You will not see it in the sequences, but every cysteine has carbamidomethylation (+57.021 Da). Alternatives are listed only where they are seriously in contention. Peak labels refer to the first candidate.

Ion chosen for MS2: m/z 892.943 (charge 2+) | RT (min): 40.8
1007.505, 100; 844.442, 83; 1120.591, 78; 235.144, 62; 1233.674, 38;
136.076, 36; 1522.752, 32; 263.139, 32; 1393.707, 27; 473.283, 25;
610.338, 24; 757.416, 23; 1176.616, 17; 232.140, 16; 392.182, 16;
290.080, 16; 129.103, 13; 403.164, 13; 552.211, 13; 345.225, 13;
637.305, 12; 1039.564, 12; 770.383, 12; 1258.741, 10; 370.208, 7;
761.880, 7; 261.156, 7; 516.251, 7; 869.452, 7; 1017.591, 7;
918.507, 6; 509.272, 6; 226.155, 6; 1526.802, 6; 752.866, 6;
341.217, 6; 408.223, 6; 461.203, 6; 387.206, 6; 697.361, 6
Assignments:
y2	232.14
y3	345.23
y4	473.28
y5	610.34
y6	757.42
y7	844.44
y8	1007.51
y9	1120.59
y10	1233.67
y11	1393.71
y11++	697.36
y12	1522.75
y12++	761.88
b2	263.14
b3	392.18
b4	552.21
y12-H2O++	752.87
a2	235.14
EC internal	290.08
CLL internal	387.21
ECL internal	403.16
ECLL internal	516.25
immonium Y	136.08
Proposed peptide: YVECLLYSFHQLGR (0.99)
Modified residues: only the fixed ones
Elemental formula: C82H121N21O22S
Calculated mass: 1783.8716 Da
Order taken from the database: Y1-V2, G13-R14

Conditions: Taxon: Homo sapiens. The sample: run type: fraction series; strain: MHCC97H; material: cells; health: hepatocellular carcinoma; method: Q Exactive, data-dependent LC-MS/MS; fraction: fraction 20. These are HCD spectra.